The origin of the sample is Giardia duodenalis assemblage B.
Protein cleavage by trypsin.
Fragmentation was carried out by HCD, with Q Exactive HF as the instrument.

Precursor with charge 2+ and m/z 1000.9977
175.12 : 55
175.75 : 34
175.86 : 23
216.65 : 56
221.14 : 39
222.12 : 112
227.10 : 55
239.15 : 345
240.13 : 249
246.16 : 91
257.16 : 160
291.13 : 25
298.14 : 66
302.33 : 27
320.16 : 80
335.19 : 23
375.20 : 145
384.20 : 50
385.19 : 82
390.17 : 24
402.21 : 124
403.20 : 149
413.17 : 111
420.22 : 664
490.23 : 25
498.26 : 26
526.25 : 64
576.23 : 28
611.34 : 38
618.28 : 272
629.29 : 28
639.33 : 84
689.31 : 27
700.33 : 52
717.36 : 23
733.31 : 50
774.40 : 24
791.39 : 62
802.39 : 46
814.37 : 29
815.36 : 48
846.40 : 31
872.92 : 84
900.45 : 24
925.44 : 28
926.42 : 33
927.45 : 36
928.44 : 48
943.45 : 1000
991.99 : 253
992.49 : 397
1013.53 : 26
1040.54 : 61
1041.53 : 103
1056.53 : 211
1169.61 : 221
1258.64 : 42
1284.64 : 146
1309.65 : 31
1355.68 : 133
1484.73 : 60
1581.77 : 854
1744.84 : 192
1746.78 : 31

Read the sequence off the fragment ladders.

Precursor m/z = 1000.9977, charge = 2+, neutral mass = 1999.981 Da.

The y series is read from the C-terminus and starts from water plus a proton (19.018):
y1 175.12: +156.10 = R
y2 246.16: +71.04 = A
y3 375.20: +129.04 = E
y4 490.23: +115.03 = D
y5 618.28: +128.05 = Q
y6 733.31: +115.03 = D
y7 846.40: +113.09 = L/I
y8 943.45: +97.05 = P
y9 1056.53: +113.08 = L/I
y10 1169.61: +113.08 = L/I
y11 1284.64: +115.03 = D
y12 1355.68: +71.04 = A
y13 1484.73: +129.05 = E
y14 1581.77: +97.04 = P
y15 1744.84: +163.07 = Y
MH+ exceeds the last y ion by 256.15, corresponding to a gap that fits K + Q (order open)

Stepping through the b ions from the N-terminus, beginning from a proton (1.007):
b2 257.16: +256.15 = a gap that fits K + Q (order open)
b3 420.22: +163.06 = Y
b(n) 717.36: +297.14 = unidentified residues

Partial sequence: <256.15>YPEADLLPLDQDEAR. L = Leu or Ile.

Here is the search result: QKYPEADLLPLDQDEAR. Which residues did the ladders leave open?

QK accounts for the 256.15 gap (calc. 256.154).
Total: 1999.985 Da calculated, 1999.981 Da from the precursor.

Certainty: 0.99
Labelled peaks: 175.12 = y1, 227.10 = int PE, 239.15 = b2-H2O, 240.13 = b2-NH3, 246.16 = y2, 257.16 = b2, 298.14 = int PEA, 375.20 = y3, 390.17 = int YPE, 402.21 = b3-H2O, 403.20 = b3-NH3, 413.17 = int PEAD, 420.22 = b3, 490.23 = y4, 526.25 = int PEADL, 618.28 = y5, 629.29 = b5-NH3, 639.33 = int PEADLL, 700.33 = b6-NH3, 717.36 = b6, 733.31 = y6, 791.39 = y14++, 814.37 = b7-H2O, 815.36 = b7-NH3, 846.40 = y7, 872.92 = y15++, 925.44 = y8-H2O, 926.42 = y8-NH3, 928.44 = b8-NH3, 943.45 = y8, 991.99 = precursor-H2O++, 992.49 = precursor-NH3++, 1040.54 = b9-H2O, 1041.53 = b9-NH3, 1056.53 = y9, 1169.61 = y10, 1284.64 = y11, 1355.68 = y12, 1484.73 = y13, 1581.77 = y14, 1744.84 = y15